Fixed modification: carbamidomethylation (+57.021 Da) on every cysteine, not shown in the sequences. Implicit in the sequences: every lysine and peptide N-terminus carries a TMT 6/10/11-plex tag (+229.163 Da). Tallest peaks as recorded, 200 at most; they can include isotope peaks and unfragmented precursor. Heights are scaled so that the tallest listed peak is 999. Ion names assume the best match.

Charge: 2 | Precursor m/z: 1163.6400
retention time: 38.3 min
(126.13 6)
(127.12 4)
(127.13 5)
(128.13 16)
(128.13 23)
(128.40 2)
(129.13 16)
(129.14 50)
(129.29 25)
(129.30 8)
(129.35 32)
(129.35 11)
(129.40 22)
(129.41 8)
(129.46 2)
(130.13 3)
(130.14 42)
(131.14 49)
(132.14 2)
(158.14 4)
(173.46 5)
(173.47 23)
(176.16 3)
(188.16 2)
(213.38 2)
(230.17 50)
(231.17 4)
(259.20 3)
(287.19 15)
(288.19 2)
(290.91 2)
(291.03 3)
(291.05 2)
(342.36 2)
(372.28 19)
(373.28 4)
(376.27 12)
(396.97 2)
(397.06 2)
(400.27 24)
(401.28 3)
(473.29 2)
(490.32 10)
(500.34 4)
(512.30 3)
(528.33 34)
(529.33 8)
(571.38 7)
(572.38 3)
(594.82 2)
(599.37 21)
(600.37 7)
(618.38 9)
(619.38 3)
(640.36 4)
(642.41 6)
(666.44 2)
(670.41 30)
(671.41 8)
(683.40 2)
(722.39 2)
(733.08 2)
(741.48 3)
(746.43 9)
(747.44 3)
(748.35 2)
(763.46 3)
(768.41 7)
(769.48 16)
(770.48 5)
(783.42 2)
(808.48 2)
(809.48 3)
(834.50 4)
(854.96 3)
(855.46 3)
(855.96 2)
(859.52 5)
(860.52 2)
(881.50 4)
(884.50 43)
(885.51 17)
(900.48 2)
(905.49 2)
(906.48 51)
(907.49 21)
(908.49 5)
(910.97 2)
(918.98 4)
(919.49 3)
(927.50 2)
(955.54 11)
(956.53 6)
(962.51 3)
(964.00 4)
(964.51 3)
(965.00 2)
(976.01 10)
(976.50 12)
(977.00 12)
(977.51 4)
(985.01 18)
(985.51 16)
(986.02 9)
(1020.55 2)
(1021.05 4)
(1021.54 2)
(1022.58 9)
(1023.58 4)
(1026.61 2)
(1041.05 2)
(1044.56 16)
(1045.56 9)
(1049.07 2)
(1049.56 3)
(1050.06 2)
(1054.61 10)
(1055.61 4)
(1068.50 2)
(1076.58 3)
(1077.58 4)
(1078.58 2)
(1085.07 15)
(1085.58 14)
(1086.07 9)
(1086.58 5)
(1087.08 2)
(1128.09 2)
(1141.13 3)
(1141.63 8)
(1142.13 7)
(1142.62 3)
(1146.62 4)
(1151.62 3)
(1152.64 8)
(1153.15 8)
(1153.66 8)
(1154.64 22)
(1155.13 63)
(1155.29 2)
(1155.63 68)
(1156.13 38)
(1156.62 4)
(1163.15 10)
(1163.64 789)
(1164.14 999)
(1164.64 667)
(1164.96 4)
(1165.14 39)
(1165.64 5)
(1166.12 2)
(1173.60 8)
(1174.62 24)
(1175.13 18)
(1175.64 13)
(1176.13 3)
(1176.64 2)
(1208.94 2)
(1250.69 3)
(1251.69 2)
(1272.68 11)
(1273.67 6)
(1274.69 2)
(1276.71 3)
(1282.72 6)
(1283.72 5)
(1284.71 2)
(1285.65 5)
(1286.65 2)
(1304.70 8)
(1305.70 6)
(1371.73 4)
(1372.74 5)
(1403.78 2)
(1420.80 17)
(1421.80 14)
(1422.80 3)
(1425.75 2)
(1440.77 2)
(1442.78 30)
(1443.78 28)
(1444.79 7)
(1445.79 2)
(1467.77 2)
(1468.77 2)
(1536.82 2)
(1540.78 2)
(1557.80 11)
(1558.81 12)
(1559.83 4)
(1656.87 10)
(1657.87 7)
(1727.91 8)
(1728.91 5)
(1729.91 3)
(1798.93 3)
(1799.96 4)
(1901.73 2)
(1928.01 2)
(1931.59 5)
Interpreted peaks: y1 +K = 376.27 | y2 +N = 490.32 | y3 +Q = 618.38 | y4 +Q = 746.43 | y5 +L = 859.52 | y6 +Y = 1022.58 | y7 +E(+21.98) = 1173.60 | y8 +V = 1272.68 | y9 +V = 1371.73 | y10 +A = 1442.78 | y11 +D = 1557.80 | y12 +V = 1656.87 | y13 +A = 1727.91 | y14 +A = 1798.93 | y15++ +Q = 964.00 | y16++ +I = 1020.55 | b1 +G = 287.19 | b2 +I = 400.27 | b3 +Q = 528.33 | b4 +A = 599.37 | b5 +A = 670.41 | b6 +V = 769.48 | b7 +D = 884.50 | b8 +A = 955.54 | b9 +V = 1054.61 | b11 +VE(+21.98) = 1304.70 | b12 +Y = 1467.77 | y2-NH3 = 473.29 | y10-NH3 = 1425.75 | y11-NH3 = 1540.78 | a1 = 259.20 | a2 = 372.28 | a3 = 500.34 | a4 = 571.38 | a5 = 642.41 | a6 = 741.48 | a9 = 1026.61 | a11 = 1276.71 | precursor-H2O++ = 1154.64 | precursor-NH3++ = 1155.13 | precursor++ = 1163.64 | intact tag = 230.17 | reporter ion = 126.13 | reporter ion = 127.12 | reporter ion = 127.13 | reporter ion = 128.13 | reporter ion = 128.13 | reporter ion = 129.13 | reporter ion = 129.14 | reporter ion = 130.13 | reporter ion = 130.14 | reporter ion = 131.14 | reporter ion M+1 = 132.14 | intact tag M+1 = 231.17 | b1 M+1 = 288.19 | a2 M+1 = 373.28 | b2 M+1 = 401.28 | b3 M+1 = 529.33 | a4 M+1 = 572.38 | b4 M+1 = 600.37 | y3 M+1 = 619.38 | b5 M+1 = 671.41 | y4 M+1 = 747.44 | b6 M+1 = 770.48 | y5 M+1 = 860.52 | b7 M+1 = 885.51 | y15++ M+1 = 964.51 | y15++ M+2 = 965.00 | y16++ M+1 = 1021.05 | y16++ M+2 = 1021.54 | y6 M+1 = 1023.58 | b9 M+1 = 1055.61 | precursor-NH3++ M+1 = 1155.63 | precursor-NH3++ M+2 = 1156.13 | precursor-NH3++ M+3 = 1156.62 | precursor++ M+1 = 1164.14 | precursor++ M+2 = 1164.64 | precursor++ M+3 = 1165.14 | y8 M+1 = 1273.67 | y8 M+2 = 1274.69 | b11 M+1 = 1305.70 | y9 M+1 = 1372.74 | y10 M+1 = 1443.78 | y10 M+2 = 1444.79 | y10 M+3 = 1445.79 | b12 M+1 = 1468.77 | y11 M+1 = 1558.81 | y12 M+1 = 1657.87 | y13 M+1 = 1728.91 | y13 M+2 = 1729.91
ID: GIQAAVDAVVEYLQQNK with a sodium ion in place of a proton (+21.982 Da); the site is not settled - 90%
From protein: Mitochondrial heat shock protein 60-like protein (CTHT_0006080, G0RYB3)
Location: 145-161
Observed mass: 2325.265 Da

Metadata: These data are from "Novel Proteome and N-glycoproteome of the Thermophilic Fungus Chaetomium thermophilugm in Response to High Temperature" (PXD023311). Sample species: Thermochaetoides thermophila. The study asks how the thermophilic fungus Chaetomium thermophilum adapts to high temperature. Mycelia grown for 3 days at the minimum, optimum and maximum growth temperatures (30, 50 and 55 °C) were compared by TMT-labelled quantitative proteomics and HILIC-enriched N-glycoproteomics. The sample: strain: CGMCC 3.17990; material: mycelium; medium: CCM medium; time: 3 days growth; temperature: 30, 50 and 55 °C mixed in one TMT set; fraction: 5. Digestion protease: trypsin. The fragmentation method was HCD, and the measurements were made on Q Exactive Plus.